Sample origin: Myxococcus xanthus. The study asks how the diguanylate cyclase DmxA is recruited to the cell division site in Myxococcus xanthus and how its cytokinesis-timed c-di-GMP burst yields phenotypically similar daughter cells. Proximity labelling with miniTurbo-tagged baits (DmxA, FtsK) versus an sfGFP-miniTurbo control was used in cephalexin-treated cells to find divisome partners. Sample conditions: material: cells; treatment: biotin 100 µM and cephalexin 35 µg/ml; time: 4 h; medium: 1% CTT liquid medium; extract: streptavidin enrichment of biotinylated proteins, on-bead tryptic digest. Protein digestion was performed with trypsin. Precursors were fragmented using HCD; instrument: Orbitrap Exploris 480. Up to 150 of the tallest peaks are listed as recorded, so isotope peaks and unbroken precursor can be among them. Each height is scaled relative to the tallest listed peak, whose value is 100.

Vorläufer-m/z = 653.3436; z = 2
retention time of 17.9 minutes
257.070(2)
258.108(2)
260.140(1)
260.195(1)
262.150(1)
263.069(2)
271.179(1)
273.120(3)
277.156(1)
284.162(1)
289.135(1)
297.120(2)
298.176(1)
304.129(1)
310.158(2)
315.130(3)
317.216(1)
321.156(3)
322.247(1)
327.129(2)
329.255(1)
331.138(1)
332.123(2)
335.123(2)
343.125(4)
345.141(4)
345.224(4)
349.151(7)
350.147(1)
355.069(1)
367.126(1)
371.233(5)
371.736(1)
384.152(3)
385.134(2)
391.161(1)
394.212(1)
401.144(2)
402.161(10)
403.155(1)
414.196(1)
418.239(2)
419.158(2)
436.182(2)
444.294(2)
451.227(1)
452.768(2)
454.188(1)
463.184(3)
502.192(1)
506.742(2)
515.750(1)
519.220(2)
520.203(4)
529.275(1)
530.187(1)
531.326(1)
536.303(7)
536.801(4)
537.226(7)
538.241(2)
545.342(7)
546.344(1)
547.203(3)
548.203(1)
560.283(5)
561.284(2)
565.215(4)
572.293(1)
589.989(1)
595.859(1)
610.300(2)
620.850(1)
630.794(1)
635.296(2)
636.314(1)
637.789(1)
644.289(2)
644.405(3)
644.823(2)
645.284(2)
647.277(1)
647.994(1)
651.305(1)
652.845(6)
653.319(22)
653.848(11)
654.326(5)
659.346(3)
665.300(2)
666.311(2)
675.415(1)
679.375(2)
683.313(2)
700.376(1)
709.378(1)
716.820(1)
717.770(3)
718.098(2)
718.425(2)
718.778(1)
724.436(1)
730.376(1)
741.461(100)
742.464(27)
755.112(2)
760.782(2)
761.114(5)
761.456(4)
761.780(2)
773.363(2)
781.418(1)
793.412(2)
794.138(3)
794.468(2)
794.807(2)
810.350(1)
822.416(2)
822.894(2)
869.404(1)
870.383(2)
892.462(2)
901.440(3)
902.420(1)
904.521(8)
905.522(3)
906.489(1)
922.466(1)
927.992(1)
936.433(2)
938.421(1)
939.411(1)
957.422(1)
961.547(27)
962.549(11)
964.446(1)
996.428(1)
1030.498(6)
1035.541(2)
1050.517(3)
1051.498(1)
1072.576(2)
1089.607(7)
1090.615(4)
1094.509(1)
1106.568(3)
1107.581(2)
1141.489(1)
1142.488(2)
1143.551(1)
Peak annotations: 345.224 y3; 444.294 y4; 545.342 y5; 644.405 y6; 741.461 y7; 371.233 y7^2; 904.521 y8; 452.768 y8^2; 961.547 y9; 1089.607 y10; 345.141 b3; 402.161 b4; 565.215 b5; 724.436 y7-NH3; 1072.576 y10-NH3; 536.303 y10-H2O^2; 327.129 b3-H2O; 384.152 b4-H2O; 385.134 b4-NH3; 537.226 a5; 644.823 parent-NH3^2; 258.108 int(EQ); 297.120 int(EQG-H2O); 298.176 int(PVT); 315.130 int(EQG); 349.151 int(QGY); 371.736 y7^2 isotope; 536.801 y10-H2O^2 isotope; 546.344 y5 isotope; 742.464 y7 isotope; 905.522 y8 isotope; 962.549 y9 isotope; 1090.615 y10 isotope
First choice: SEQGYPVTVAVR (0.99)
Formula: C57H92N16O19
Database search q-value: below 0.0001
Precursor neutral mass: 1304.673 Da